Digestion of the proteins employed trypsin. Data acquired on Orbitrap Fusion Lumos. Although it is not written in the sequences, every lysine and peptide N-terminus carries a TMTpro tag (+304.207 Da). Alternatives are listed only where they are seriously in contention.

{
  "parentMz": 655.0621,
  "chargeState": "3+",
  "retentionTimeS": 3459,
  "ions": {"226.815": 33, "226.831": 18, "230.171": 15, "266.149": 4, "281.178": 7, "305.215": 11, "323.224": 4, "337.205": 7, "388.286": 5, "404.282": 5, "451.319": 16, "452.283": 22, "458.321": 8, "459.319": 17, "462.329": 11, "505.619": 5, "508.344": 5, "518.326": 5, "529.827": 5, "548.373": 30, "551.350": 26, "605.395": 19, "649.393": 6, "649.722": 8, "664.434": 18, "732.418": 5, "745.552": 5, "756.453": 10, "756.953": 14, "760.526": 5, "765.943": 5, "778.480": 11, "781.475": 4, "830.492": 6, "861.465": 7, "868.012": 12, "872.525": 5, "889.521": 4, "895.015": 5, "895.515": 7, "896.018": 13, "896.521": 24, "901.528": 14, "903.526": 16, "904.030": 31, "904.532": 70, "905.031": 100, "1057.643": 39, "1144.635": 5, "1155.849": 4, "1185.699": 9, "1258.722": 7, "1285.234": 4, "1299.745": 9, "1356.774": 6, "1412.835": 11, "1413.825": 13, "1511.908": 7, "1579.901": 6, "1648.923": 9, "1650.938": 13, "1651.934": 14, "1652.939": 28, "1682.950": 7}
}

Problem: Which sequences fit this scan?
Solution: FVLNQPANARPK 99%

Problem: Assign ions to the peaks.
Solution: y(1)+ = 451.319; y(2)+ = 548.373; y(7)+ = 1057.643; y(8)+ = 1185.699; y(9)+ = 1299.745; y(10)+ = 1412.835; y(11)+ = 1511.908; y(11)++ = 756.453; b(1)+ = 452.283; b(2)+ = 551.350; b(3)+ = 664.434; b(4)+ = 778.480; y(5)-NH3+ = 872.525; parent-NH3+++ = 649.393; whole tag = 305.215; parent-NH3+++ 13C = 649.722; y(11)++ 13C = 756.953

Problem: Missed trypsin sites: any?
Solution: None.